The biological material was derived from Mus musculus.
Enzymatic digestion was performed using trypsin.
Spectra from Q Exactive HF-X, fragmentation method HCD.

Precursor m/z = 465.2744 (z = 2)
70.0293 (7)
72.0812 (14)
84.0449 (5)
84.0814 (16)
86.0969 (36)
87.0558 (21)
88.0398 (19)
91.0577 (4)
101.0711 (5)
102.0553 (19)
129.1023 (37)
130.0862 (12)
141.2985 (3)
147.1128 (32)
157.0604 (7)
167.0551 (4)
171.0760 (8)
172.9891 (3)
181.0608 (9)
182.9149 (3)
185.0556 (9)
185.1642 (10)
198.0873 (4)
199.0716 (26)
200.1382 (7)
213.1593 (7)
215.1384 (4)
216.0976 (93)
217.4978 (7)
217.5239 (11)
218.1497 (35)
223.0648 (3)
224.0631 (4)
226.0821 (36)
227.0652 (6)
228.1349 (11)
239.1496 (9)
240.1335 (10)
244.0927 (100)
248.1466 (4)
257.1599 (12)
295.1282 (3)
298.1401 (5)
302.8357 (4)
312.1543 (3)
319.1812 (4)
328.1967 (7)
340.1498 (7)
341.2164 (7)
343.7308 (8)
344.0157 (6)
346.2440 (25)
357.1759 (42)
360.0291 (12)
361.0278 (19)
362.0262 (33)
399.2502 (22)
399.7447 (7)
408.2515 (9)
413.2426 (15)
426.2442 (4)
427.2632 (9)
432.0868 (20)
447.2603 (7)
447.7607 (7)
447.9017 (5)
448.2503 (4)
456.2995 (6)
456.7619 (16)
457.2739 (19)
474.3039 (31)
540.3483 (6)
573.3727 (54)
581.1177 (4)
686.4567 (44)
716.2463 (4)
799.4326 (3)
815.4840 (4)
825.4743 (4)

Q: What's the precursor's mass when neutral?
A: That works out to 928.534 Da: (m/z − 1.00728) × 2.

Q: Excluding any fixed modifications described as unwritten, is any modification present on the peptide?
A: No, there is none to report.

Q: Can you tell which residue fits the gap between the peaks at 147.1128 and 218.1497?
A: The step is 71.0369; alanine (A) has residue mass 71.0371 and matches it.

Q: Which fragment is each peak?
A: 147.1128 [y1 +K], 218.1497 [y2 +A], 346.2440 [y3 +K], 474.3039 [y4 +Q], 573.3727 [y5 +V], 686.4567 [y6 +L], 343.7308 [y6++], 408.2515 [y7++ +E], 244.0927 [b2 +NE], 357.1759 [b3 +L], 129.1023 [y1-H2O], 130.0862 [y1-NH3], 200.1382 [y2-H2O], 457.2739 [y4-NH3], 399.2502 [y7-H2O++], 399.7447 [y7-NH3++], 226.0821 [b2-H2O], 227.0652 [b2-NH3], 340.1498 [b3-NH3], 87.0558 [a1], 216.0976 [a2], 456.7619 [parent-NH3++], 185.1642 [int. LV-CO], 213.1593 [int. LV], 228.1349 [int. VQ], 257.1599 [int. QK], 328.1967 [int. QKA], 341.2164 [int. LVQ], 427.2632 [int. VQKA], 72.0812 [imm(V)], 84.0449 [imm(E-H2O)], 84.0814 [imm(K-NH3)], 86.0969 [imm(L/I)], 101.0711 [imm(Q)], 102.0553 [imm(E)]

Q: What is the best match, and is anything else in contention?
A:
#1 NELVQKAK - very high

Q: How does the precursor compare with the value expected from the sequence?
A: A theoretical m/z of 465.2744 puts the error at +0.1 ppm.